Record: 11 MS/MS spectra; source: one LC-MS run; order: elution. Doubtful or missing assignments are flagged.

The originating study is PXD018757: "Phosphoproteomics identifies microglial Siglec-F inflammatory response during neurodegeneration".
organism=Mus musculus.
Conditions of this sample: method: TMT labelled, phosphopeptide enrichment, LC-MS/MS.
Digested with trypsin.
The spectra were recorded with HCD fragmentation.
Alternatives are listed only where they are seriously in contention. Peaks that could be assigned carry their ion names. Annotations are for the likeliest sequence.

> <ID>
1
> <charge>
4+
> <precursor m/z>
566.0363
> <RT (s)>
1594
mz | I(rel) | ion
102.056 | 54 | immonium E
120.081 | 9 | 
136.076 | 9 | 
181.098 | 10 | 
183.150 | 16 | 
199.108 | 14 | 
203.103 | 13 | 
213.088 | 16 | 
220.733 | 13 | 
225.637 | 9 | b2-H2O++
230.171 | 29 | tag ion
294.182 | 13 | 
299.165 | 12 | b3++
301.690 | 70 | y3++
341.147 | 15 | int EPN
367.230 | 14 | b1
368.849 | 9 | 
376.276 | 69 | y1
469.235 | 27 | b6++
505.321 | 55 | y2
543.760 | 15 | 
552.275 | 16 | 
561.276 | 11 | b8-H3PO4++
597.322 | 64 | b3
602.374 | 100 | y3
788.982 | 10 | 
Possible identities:
1. [TMT6plex]-HTEPNETT[Phospho]PLTEPEK[TMT6plex] - 0.70
2. [TMT6plex]-HTEPNET[Phospho]TPLTEPEK[TMT6plex] - 0.25

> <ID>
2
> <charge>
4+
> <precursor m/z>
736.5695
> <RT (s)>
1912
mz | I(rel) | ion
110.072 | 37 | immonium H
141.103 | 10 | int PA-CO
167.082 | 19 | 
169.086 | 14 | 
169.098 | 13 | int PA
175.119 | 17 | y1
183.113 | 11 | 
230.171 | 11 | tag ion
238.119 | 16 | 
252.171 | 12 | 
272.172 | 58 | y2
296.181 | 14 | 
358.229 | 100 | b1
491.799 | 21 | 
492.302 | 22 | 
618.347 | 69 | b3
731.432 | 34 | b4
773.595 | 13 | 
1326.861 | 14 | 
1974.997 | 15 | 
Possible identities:
1. [TMT6plex]-QPYLLS[Phospho]PAESC[Carbamidomethyl]PM[Oxidation]DHHRC[Carbamidomethyl]S[Phospho]PR - 0.55
2. [TMT6plex]-QPYLLSPAES[Phospho]C[Carbamidomethyl]PM[Oxidation]DHHRC[Carbamidomethyl]S[Phospho]PR - 0.25

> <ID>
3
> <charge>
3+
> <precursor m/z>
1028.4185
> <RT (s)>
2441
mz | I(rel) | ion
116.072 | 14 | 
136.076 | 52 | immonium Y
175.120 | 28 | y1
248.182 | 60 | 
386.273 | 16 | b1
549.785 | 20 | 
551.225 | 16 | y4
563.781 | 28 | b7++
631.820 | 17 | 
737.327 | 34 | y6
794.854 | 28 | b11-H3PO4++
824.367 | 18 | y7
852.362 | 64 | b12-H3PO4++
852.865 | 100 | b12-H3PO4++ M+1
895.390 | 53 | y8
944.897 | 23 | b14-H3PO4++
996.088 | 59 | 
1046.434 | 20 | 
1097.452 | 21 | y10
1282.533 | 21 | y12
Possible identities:
1. [TMT6plex]-RYEPYGMYS[Phospho]DDDANSDASSVC[Carbamidomethyl]SER - 0.90

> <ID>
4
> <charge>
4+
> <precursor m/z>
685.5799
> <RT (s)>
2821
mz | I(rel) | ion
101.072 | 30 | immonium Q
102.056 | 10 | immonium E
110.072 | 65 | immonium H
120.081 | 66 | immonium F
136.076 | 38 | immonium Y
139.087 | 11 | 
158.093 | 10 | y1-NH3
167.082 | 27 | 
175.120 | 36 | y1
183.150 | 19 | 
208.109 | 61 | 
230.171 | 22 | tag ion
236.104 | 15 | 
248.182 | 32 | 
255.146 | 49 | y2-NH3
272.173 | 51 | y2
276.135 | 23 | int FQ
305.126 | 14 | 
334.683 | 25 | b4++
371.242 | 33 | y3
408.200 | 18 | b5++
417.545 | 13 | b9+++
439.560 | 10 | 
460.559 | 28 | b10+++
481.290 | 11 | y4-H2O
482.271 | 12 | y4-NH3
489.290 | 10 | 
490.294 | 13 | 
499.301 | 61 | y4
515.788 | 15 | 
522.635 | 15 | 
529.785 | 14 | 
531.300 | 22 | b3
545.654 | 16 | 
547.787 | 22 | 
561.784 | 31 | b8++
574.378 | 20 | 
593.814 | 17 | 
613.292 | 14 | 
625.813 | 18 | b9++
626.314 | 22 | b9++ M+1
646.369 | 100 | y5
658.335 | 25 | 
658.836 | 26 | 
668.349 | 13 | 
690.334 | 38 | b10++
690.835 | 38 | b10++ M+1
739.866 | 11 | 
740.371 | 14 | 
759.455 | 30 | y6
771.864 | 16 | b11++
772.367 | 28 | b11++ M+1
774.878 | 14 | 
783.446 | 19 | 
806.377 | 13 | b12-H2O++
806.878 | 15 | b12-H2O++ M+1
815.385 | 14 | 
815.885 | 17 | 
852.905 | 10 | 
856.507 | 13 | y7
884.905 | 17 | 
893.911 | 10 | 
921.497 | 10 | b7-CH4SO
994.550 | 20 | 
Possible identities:
1. [TMT6plex]-EATHM[Oxidation]LGHQEYSSS[Phospho]PLFQVPR - 0.55
2. [TMT6plex]-EATHM[Oxidation]LGHQEYS[Phospho]SSPLFQVPR - 0.25
3. [TMT6plex]-EATHM[Oxidation]LGHQEYSS[Phospho]SPLFQVPR - 0.10
4. [TMT6plex]-EATHM[Oxidation]LGHQEY[Phospho]SSSPLFQVPR - 0.10

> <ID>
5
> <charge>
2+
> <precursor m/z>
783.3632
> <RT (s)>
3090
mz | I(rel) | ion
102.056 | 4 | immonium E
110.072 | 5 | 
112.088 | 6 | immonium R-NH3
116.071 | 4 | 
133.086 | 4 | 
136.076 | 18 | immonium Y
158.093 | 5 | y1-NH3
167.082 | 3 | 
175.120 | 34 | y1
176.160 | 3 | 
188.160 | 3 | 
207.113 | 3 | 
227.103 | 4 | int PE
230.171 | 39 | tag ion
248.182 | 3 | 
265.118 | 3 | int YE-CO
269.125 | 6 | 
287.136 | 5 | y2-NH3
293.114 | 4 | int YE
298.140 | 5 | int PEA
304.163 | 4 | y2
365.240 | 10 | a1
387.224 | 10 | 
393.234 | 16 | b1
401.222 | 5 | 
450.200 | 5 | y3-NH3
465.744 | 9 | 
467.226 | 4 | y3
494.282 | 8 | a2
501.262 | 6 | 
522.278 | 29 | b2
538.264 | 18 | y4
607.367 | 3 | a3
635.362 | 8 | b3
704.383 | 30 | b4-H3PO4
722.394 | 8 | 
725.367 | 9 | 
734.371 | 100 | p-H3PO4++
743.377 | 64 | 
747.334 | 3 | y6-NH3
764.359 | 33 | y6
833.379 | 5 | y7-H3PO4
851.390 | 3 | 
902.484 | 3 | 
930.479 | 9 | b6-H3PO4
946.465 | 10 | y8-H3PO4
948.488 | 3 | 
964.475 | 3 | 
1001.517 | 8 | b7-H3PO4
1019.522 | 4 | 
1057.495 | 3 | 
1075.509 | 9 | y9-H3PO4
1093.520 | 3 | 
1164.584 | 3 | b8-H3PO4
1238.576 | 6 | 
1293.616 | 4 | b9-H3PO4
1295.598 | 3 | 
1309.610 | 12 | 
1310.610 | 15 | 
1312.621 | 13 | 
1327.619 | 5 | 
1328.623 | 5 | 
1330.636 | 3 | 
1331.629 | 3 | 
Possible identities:
1. [TMT6plex]-YEIS[Phospho]PEAYER - 0.99

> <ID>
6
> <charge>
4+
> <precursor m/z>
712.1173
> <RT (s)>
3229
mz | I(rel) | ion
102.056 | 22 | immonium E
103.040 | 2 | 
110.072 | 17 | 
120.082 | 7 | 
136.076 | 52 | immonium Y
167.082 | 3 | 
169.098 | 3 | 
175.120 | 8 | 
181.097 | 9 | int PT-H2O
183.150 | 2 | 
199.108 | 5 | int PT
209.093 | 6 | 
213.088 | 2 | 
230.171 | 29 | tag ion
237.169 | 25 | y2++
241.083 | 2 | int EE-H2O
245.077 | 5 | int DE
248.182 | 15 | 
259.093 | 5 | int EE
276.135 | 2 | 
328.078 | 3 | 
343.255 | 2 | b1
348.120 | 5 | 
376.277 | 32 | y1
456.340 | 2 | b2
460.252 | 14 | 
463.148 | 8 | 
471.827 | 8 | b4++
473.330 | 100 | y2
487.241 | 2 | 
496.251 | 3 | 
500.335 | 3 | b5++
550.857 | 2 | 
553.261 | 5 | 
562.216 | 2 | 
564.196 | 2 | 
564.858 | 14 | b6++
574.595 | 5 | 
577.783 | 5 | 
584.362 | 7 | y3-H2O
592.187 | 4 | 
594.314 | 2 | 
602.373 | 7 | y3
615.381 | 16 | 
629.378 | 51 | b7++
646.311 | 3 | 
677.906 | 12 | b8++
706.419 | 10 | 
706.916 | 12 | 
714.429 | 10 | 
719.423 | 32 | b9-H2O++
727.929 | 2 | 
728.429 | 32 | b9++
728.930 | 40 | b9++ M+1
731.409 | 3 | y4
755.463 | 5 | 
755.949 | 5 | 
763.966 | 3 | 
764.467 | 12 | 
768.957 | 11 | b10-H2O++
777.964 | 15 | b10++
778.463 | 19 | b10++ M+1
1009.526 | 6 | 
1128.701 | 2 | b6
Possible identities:
1. [TMT6plex]-LLK[TMT6plex]EGEEPTVY[Phospho]SDDEEPK[TMT6plex] - 0.45
2. [TMT6plex]-LLK[TMT6plex]EGEEPTVYS[Phospho]DDEEPK[TMT6plex] - 0.35
3. [TMT6plex]-LLK[TMT6plex]EGEEPT[Phospho]VYSDDEEPK[TMT6plex] - 0.15

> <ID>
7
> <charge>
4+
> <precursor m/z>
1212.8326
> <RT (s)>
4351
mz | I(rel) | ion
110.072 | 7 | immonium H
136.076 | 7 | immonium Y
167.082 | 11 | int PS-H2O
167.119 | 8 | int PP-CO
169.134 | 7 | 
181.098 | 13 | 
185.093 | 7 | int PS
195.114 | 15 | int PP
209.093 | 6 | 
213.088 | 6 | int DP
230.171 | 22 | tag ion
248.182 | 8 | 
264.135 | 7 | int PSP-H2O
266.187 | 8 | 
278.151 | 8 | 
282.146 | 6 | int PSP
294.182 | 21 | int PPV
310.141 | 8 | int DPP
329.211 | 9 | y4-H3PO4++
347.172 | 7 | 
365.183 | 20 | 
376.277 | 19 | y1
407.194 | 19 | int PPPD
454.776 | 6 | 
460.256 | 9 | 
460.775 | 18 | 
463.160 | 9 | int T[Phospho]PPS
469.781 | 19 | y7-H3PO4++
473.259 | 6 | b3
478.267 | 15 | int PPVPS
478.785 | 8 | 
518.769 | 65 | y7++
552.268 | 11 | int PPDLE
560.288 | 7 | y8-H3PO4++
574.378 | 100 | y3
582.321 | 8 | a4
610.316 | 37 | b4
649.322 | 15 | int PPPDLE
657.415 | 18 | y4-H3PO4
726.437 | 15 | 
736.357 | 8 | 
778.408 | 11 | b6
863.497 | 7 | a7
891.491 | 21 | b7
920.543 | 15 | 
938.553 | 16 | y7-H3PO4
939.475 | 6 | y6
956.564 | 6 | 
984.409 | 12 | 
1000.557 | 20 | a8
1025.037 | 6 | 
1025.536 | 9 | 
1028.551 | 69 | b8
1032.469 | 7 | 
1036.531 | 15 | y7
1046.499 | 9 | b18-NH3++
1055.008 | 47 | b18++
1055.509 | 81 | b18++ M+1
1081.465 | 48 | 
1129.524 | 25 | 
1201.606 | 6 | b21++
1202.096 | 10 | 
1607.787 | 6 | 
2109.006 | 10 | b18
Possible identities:
1. [TMT6plex]-EGGHPALHPPPELC[Carbamidomethyl]SQGDPPVPSPPPDLESYFT[Phospho]PPST[Phospho]PTK[TMT6plex] - 0.40
2. [TMT6plex]-EGGHPALHPPPELC[Carbamidomethyl]SQGDPPVPS[Phospho]PPPDLESYFTPPST[Phospho]PTK[TMT6plex] - 0.35
3. [TMT6plex]-EGGHPALHPPPELC[Carbamidomethyl]SQGDPPVPSPPPDLES[Phospho]YFTPPST[Phospho]PTK[TMT6plex] - 0.10
4. [TMT6plex]-EGGHPALHPPPELC[Carbamidomethyl]SQGDPPVPSPPPDLESY[Phospho]FTPPST[Phospho]PTK[TMT6plex] - 0.05

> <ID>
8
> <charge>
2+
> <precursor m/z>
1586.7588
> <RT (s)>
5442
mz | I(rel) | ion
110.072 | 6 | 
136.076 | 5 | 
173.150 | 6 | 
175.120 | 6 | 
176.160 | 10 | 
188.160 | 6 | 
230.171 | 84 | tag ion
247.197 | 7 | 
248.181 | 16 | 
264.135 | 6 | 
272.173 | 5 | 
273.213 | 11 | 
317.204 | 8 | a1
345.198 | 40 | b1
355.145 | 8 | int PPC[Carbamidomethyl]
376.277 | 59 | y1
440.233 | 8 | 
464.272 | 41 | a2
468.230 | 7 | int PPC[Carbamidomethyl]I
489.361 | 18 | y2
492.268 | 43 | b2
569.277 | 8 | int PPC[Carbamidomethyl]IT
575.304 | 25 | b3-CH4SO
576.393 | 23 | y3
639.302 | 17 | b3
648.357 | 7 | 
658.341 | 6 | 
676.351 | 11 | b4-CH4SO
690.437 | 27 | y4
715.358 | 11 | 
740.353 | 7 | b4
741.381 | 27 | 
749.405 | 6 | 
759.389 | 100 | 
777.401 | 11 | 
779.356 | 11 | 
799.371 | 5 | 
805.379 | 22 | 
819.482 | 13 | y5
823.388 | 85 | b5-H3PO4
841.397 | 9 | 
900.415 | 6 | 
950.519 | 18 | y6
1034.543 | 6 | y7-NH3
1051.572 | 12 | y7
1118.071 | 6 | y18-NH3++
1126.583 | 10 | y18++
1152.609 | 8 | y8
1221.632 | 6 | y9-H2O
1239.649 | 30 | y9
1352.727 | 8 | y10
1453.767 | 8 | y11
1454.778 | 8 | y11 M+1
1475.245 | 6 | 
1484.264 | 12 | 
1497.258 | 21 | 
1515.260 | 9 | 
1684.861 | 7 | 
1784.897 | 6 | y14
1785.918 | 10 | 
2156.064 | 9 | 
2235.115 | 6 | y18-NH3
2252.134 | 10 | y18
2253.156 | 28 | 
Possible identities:
1. [TMT6plex]-DFM[Oxidation]TT[Phospho]PPC[Carbamidomethyl]ITTETISTTMENSLK[TMT6plex] - 0.90
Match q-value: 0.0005

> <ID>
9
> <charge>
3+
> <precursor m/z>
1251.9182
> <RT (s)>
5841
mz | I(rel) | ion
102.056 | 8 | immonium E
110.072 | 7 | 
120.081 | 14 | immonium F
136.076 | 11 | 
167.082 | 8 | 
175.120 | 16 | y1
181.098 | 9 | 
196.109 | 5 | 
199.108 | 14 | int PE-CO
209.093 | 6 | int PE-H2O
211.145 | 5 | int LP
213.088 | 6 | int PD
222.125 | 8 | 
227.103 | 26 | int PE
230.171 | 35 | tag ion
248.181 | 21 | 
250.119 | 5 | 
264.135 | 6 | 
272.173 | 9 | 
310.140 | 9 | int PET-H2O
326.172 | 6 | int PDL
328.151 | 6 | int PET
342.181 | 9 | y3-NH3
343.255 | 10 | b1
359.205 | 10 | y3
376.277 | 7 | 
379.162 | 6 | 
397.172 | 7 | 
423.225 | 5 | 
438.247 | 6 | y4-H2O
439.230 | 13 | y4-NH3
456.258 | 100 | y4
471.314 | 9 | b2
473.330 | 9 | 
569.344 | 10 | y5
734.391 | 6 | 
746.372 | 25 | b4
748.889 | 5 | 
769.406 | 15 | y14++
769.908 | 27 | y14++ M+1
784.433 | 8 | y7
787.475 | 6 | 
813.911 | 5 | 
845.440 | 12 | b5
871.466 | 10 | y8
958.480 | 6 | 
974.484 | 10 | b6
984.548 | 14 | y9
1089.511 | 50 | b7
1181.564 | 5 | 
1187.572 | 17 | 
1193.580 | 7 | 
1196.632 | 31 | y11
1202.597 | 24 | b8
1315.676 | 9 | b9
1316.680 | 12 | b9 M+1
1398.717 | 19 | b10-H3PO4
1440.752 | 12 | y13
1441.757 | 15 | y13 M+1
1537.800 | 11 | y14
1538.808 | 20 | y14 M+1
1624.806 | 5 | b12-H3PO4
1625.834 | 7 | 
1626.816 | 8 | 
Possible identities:
1. [TMT6plex]-LQC[Carbamidomethyl]DVEDIIT[Phospho]PEPETS[Phospho]PPFPDLSSQLPPSR - 0.80
2. [TMT6plex]-LQC[Carbamidomethyl]DVEDIIT[Phospho]PEPET[Phospho]SPPFPDLSSQLPPSR - 0.15

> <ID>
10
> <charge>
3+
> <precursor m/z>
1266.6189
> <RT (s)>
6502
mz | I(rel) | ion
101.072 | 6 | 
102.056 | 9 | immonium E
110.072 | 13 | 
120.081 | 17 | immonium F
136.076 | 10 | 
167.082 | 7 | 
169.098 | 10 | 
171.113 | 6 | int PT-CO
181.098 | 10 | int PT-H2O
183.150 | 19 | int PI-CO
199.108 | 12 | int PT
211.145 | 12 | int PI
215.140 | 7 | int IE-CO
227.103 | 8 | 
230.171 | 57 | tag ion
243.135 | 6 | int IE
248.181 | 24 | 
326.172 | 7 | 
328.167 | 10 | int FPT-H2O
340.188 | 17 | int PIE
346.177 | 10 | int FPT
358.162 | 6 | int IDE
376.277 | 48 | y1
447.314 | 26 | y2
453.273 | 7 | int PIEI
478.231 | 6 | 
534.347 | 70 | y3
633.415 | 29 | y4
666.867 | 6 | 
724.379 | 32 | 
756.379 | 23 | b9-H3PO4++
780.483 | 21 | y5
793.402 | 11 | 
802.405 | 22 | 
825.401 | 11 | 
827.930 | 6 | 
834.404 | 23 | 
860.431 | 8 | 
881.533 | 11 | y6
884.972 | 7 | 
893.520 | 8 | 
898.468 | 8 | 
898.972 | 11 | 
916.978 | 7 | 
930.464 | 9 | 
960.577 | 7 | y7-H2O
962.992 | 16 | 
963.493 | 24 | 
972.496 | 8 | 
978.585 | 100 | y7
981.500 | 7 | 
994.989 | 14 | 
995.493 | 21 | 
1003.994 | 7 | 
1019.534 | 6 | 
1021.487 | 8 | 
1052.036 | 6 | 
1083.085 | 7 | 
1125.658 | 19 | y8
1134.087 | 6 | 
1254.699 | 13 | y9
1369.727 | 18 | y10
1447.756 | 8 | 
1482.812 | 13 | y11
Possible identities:
1. [TMT6plex]-M[Oxidation]K[TMT6plex]ESET[Phospho]FSDSS[Phospho]PIEIIDEFPTFVSAK[TMT6plex] - 0.25
2. [TMT6plex]-M[Oxidation]K[TMT6plex]ESETFS[Phospho]DSS[Phospho]PIEIIDEFPTFVSAK[TMT6plex] - 0.25
3. [TMT6plex]-M[Oxidation]K[TMT6plex]ES[Phospho]ETFSDSS[Phospho]PIEIIDEFPTFVSAK[TMT6plex] - 0.20
4. [TMT6plex]-M[Oxidation]K[TMT6plex]ESET[Phospho]FSDS[Phospho]SPIEIIDEFPTFVSAK[TMT6plex] - 0.05

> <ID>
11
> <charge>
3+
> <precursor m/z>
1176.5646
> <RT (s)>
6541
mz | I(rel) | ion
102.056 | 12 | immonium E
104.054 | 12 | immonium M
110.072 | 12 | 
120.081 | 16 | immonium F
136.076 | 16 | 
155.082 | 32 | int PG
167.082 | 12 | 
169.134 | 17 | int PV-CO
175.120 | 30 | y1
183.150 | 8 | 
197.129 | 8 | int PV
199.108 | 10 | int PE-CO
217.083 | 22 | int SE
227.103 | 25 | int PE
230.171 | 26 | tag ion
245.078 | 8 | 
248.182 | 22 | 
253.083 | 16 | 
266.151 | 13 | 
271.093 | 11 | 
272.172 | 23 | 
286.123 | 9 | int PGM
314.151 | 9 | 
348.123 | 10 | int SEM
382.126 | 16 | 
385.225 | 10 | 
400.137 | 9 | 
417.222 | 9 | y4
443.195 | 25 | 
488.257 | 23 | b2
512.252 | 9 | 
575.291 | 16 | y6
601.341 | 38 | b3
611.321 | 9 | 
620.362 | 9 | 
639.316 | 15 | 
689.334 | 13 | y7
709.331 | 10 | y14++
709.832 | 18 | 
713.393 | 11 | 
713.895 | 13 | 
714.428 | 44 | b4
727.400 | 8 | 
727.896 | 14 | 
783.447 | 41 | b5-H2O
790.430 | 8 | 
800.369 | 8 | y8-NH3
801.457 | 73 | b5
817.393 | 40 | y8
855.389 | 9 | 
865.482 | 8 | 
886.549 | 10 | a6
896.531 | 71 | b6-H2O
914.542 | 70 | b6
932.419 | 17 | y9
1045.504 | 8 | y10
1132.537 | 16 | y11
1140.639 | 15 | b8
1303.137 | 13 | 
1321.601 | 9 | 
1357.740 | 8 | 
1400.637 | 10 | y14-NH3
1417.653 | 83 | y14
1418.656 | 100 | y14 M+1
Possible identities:
1. [TMT6plex]-EELISIPEFS[Phospho]PVSEMIPGMSLDQNGTGNAR - 0.95
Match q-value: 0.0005